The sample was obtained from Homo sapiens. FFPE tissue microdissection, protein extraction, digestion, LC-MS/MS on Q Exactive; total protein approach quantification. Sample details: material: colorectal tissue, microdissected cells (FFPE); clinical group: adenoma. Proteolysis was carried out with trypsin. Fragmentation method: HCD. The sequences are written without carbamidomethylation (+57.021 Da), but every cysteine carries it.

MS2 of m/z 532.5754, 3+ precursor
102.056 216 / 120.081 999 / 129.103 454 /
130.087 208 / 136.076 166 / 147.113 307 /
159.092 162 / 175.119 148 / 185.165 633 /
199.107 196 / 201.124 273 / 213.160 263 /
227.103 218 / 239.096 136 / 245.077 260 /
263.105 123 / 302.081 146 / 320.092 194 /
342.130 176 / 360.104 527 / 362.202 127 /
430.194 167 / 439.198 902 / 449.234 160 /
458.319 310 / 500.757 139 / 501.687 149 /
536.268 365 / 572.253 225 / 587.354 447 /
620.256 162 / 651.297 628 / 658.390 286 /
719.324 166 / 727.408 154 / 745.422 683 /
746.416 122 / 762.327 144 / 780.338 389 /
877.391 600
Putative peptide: LVDEDFPEDSSSQK
Conf.: 99%
Not ruled out: -
Modified residues: none
Molecular formula: C67H102N16O29
Theoretical neutral mass: 1594.6999 Da
Mass error: +2.8 ppm
Bond coverage: 9 of 13
From protein: RAB7A-interacting MON1-CCZ1 complex subunit 1 (RIMOC1, A6NDU8)
Residues: 82-95
Neutral mass: 1594.704 Da
Stretches of unproven order: L1-V2, D3-D5, S12-Q13
Fragment annotation:
102.056 216 <imm(E)> / 120.081 999 <imm(F)> / 129.103 454 <y(1)-18> /
130.087 208 <y(1)-17> / 136.076 166 <?> / 147.113 307 <y(1)> /
159.092 162 <?> / 175.119 148 <?> / 185.165 633 <a(2)> /
199.107 196 <int PE-28> / 201.124 273 <?> / 213.160 263 <b(2)> /
227.103 218 <int PE> / 239.096 136 <?> / 245.077 260 <int DE> /
263.105 123 <int DF> / 302.081 146 <?> / 320.092 194 <?> /
342.130 176 <int PED> / 360.104 527 <int DED> / 362.202 127 <y(3)> /
430.194 167 <y(8)-18^2> / 439.198 902 <y(8)^2> / 449.234 160 <y(4)> /
458.319 310 <?> / 500.757 139 <?> / 501.687 149 <?> /
536.268 365 <y(5)> / 572.253 225 <b(5)> / 587.354 447 <?> /
620.256 162 <?> / 651.297 628 <y(6)> / 658.390 286 <?> /
719.324 166 <b(6)> / 727.408 154 <?> / 745.422 683 <?> /
746.416 122 <?> / 762.327 144 <y(7)-18> / 780.338 389 <y(7)> /
877.391 600 <y(8)>